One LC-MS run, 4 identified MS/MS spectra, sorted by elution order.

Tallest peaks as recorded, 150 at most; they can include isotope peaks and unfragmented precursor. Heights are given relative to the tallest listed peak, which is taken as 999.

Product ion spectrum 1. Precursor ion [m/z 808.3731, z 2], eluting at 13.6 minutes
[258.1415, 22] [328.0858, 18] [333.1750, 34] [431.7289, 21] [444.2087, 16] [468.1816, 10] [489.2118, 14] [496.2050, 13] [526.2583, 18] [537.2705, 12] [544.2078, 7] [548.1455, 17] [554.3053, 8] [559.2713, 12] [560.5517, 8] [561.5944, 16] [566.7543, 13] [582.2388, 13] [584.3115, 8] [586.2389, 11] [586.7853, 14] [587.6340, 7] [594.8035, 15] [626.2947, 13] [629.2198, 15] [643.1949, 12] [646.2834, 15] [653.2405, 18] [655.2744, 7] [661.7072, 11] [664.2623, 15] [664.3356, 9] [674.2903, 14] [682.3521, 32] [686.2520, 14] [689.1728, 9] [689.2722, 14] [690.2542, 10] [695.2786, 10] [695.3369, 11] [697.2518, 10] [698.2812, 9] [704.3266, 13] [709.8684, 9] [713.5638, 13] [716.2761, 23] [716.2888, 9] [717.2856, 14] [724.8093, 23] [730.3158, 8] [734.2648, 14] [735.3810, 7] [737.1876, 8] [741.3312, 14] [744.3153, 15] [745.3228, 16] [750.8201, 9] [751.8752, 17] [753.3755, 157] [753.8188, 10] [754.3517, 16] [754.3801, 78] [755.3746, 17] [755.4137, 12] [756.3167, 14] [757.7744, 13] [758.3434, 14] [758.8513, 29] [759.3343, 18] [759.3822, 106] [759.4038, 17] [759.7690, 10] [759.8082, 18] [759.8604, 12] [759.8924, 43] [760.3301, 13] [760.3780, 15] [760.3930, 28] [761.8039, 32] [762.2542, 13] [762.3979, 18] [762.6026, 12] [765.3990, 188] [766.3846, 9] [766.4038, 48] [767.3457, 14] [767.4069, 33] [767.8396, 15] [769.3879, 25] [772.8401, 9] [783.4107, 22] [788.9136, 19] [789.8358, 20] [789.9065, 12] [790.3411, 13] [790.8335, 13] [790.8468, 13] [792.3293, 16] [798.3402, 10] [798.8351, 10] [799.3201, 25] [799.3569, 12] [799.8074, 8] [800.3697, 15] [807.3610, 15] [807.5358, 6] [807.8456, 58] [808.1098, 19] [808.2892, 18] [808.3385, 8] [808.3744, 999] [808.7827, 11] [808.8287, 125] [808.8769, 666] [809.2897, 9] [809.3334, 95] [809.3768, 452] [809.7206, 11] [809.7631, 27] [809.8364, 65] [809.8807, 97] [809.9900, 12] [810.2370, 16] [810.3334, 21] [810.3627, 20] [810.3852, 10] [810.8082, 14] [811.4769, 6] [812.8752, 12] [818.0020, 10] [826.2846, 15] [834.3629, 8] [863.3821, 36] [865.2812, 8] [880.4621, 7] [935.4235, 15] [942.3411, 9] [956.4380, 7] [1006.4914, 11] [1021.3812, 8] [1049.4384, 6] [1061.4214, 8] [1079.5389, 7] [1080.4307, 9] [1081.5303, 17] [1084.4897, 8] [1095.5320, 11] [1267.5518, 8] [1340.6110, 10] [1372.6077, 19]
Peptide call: SRPVNQT(+79.97)PPPEGEK (prob. 98%)
Mods: phosphorylation on T7
Calculated monoisotopic mass: 1614.7403 Da
Species: Homo sapiens
Interpreted peaks: 258.1415 -> y2-H2O, 333.1750 -> y3, 431.7289 -> b8-H3PO4++, 444.2087 -> y4-H2O, 537.2705 -> b5-NH3, 554.3053 -> b5, 559.2713 -> y5, 682.3521 -> b6, 753.3755 -> y7, 754.3801 -> y7 M+1, 759.3822 -> parent-H3PO4++, 765.3990 -> b7-H3PO4, 766.4038 -> b7-H3PO4 M+1, 767.4069 -> b7-H3PO4 M+2, 799.3569 -> parent-H2O++, 808.3744 -> parent++, 808.8769 -> parent++ M+1, 809.3768 -> parent++ M+2, 863.3821 -> b7, 1340.6110 -> b12, 1372.6077 -> y12

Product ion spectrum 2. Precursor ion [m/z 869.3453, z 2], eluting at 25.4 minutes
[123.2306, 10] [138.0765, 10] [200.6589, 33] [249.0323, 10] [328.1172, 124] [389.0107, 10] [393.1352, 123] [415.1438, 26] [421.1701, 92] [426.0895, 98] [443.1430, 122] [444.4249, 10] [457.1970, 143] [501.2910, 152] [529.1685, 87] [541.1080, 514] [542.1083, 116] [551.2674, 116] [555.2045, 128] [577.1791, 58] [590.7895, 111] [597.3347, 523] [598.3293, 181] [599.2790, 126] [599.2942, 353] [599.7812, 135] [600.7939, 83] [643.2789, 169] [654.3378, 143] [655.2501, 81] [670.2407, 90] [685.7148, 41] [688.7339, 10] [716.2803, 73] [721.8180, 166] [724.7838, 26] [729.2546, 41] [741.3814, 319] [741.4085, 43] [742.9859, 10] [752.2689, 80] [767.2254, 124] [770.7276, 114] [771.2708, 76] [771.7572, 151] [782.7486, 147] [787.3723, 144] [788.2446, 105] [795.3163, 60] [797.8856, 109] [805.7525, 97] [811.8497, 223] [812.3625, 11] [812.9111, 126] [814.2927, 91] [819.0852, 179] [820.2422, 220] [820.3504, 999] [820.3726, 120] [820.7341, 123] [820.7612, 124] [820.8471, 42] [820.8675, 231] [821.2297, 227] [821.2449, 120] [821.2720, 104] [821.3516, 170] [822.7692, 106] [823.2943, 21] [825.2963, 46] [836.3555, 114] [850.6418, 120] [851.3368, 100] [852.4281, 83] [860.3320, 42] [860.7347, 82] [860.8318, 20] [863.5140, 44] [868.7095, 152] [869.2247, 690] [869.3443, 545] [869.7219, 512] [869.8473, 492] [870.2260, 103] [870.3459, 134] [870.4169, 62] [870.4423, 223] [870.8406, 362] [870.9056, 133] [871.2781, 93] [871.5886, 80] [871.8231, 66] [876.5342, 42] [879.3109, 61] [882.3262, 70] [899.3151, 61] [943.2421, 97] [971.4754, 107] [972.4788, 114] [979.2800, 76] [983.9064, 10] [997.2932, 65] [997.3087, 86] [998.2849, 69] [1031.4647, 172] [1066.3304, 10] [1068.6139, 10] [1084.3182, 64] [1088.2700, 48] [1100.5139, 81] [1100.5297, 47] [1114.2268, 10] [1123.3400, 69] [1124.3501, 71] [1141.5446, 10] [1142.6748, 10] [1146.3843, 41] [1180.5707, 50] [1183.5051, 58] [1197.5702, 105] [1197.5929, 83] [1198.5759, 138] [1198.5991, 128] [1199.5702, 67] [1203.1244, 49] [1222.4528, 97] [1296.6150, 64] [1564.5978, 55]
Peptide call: S(+79.97)EEDPETESGPPVER (prob. 99%)
Mods: phosphorylation on S1
Calculated monoisotopic mass: 1736.6778 Da
Species: Homo sapiens
Interpreted peaks: 328.1172 -> b3-H3PO4, 426.0895 -> b3, 443.1430 -> b4-H3PO4, 541.1080 -> b4, 542.1083 -> b4 M+1, 597.3347 -> y5, 599.2942 -> y11++, 741.3814 -> y7, 767.2254 -> b6, 820.3504 -> parent-H3PO4++, 852.4281 -> y8-H2O, 860.3320 -> parent-H2O++, 860.8318 -> parent-H2O++ M+1, 869.3443 -> parent++, 869.8473 -> parent++ M+1, 870.3459 -> parent++ M+2, 899.3151 -> b8-H3PO4, 971.4754 -> y9, 972.4788 -> y9 M+1, 979.2800 -> b8-H2O, 997.3087 -> b8, 1066.3304 -> b9-H2O, 1084.3182 -> b9, 1100.5297 -> y10, 1123.3400 -> b10-H2O, 1124.3501 -> b10-H2O M+1, 1180.5707 -> y11-NH3, 1197.5702 -> y11, 1198.5759 -> y11 M+1, 1199.5702 -> y11 M+2

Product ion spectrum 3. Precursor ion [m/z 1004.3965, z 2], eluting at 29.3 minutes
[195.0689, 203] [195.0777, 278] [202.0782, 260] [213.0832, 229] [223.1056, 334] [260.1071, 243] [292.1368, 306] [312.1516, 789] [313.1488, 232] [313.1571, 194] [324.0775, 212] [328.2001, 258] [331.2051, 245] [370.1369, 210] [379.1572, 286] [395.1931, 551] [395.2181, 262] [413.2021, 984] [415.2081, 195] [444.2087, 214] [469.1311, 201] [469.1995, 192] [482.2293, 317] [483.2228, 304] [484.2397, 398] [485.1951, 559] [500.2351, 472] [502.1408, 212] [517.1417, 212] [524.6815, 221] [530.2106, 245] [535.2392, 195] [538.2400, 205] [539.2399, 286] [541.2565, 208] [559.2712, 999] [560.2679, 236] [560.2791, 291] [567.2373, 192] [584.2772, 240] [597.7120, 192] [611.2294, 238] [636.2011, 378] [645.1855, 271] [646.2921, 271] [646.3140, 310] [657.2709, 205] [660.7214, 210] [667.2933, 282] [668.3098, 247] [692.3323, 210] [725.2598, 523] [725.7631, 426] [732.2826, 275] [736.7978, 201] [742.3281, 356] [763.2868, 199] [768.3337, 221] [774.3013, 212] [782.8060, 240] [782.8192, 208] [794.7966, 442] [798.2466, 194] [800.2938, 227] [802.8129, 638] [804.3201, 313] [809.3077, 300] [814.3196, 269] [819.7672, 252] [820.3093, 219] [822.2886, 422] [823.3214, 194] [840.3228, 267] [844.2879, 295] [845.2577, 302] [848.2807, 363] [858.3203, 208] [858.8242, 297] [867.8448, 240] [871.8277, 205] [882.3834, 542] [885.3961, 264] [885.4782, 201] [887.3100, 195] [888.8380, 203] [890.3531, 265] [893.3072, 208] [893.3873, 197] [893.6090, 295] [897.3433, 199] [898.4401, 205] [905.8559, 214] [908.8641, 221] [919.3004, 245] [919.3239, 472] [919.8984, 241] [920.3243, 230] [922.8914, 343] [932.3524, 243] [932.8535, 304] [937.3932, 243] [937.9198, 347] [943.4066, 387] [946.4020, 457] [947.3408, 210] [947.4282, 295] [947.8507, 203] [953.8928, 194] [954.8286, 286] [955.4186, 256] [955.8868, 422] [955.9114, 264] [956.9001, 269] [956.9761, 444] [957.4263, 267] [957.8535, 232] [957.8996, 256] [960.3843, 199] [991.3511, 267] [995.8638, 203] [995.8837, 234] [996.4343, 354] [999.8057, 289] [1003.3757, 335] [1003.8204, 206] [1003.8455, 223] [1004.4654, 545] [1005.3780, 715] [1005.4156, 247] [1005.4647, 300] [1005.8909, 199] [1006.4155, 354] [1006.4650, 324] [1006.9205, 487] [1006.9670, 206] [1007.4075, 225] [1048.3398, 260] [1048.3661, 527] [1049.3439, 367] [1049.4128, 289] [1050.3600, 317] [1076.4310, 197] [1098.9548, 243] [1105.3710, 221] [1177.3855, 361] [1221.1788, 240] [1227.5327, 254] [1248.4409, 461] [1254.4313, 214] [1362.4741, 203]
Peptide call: AGEPNS(+79.97)PDAEEANSPDVTAG (prob. 85%) / anything else (prob. 15%)
Mods: phosphorylation on S6
Calculated monoisotopic mass: 2006.7742 Da
Species: Homo sapiens
Interpreted peaks: 444.2087 -> y5-H2O, 469.1995 -> b5, 541.2565 -> y6-H2O, 559.2712 -> y6, 560.2791 -> y6 M+1, 636.2011 -> b6, 646.3140 -> y7, 742.3281 -> y8-H2O, 848.2807 -> b8, 919.3239 -> b9, 920.3243 -> b9 M+1, 943.4066 -> y10-NH3, 955.4186 -> parent-H3PO4++, 995.8837 -> parent-NH3++, 1048.3661 -> b10, 1177.3855 -> b11, 1248.4409 -> b12, 1362.4741 -> b13

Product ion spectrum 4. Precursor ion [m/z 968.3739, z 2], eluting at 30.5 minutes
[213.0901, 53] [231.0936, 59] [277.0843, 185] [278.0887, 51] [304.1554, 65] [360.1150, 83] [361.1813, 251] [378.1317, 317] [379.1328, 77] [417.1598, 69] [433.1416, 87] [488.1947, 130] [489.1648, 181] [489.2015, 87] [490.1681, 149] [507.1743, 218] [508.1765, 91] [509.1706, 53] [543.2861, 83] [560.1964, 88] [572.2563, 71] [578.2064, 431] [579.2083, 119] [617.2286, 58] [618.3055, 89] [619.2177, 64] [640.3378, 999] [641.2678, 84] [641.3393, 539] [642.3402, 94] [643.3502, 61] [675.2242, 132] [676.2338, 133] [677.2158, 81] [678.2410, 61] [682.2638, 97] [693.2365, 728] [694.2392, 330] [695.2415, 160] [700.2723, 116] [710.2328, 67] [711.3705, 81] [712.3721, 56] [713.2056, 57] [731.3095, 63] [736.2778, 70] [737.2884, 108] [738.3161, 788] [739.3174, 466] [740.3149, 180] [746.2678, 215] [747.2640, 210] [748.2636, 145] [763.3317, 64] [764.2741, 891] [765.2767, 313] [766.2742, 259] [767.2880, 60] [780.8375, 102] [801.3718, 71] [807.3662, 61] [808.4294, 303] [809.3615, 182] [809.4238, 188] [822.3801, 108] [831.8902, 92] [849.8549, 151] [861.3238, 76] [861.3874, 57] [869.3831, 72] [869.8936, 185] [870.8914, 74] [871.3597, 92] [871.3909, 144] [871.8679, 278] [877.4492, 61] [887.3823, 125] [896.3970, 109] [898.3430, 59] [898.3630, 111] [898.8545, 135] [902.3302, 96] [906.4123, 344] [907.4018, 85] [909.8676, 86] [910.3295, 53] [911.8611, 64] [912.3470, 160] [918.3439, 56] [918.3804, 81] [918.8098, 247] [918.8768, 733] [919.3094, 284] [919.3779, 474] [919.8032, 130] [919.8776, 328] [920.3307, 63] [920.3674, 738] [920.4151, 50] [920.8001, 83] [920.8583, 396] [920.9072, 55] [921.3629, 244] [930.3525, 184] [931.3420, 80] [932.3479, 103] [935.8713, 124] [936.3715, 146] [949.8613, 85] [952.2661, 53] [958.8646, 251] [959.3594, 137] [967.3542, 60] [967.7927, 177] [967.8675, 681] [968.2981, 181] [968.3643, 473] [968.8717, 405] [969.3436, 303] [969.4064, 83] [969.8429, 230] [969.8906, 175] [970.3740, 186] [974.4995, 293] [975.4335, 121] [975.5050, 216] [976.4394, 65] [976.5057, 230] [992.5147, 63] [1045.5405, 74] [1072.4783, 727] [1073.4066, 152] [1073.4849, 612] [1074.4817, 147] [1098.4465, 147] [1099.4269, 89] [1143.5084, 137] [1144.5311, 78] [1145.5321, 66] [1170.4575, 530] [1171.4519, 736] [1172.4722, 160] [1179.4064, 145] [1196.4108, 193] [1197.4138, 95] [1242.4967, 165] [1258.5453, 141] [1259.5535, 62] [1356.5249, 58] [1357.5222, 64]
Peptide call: M(+15.99)ETEADAPS(+79.97)PAPS(+79.97)LGER picked at isotope +2 (prob. 99%)
Mods: oxidation on M1, phosphorylation on S9 and phosphorylation on S13
Calculated monoisotopic mass: 1932.7214 Da
Species: Homo sapiens
Interpreted peaks: 277.0843 -> b2, 278.0887 -> b2 M+1, 304.1554 -> y2, 361.1813 -> y3, 378.1317 -> b3, 379.1328 -> b3 M+1, 417.1598 -> internal-TEAD, 489.1648 -> b4-H2O, 507.1743 -> b4, 508.1765 -> b4 M+1, 543.2861 -> y5-H3PO4, 560.1964 -> b5-H2O, 572.2563 -> y11-H3PO4++, 578.2064 -> b5, 579.2083 -> b5 M+1, 640.3378 -> y6-H3PO4, 641.2678 -> y5, 641.3393 -> y6-H3PO4 M+1, 642.3402 -> y6-H3PO4 M+2, 675.2242 -> b6-H2O, 676.2338 -> b6-H2O M+1, 693.2365 -> b6, 694.2392 -> b6 M+1, 695.2415 -> b6 M+2, 700.2723 -> b7-CH4SO, 711.3705 -> y7-H3PO4, 712.3721 -> y7-H3PO4 M+1, 736.2778 -> a7, 738.3161 -> y6, 739.3174 -> y6 M+1, 740.3149 -> y6 M+2, 746.2678 -> b7-H2O, 764.2741 -> b7, 765.2767 -> b7 M+1, 766.2742 -> b7 M+2, 808.4294 -> y8-H3PO4, 809.3615 -> y7, 861.3238 -> b8, 906.4123 -> y8, 918.3804 -> parent-H3PO4++, 918.8768 -> parent-H3PO4++ M+1, 919.3779 -> parent-H3PO4++ M+2, 919.8776 -> parent-H3PO4++ M+3, 930.3525 -> b9-H3PO4, 958.8646 -> parent-NH3++, 959.3594 -> parent-NH3++ M+1, 975.4335 -> y9-H3PO4, 976.4394 -> y9-H3PO4 M+1, 1072.4783 -> y10-H3PO4, 1073.4066 -> y9, 1073.4849 -> y10-H3PO4 M+1, 1074.4817 -> y10-H3PO4 M+2, 1098.4465 -> b11-H3PO4, 1143.5084 -> y11-H3PO4, 1170.4575 -> y10, 1171.4519 -> y10 M+1, 1196.4108 -> b11, 1197.4138 -> b11 M+1, 1258.5453 -> y12-H3PO4, 1259.5535 -> y12-H3PO4 M+1, 1356.5249 -> y12, 1357.5222 -> y12 M+1

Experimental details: The biological material was derived from Homo sapiens. The protein sample was treated with trypsin for digestion. Acquisition instrument: autoflex.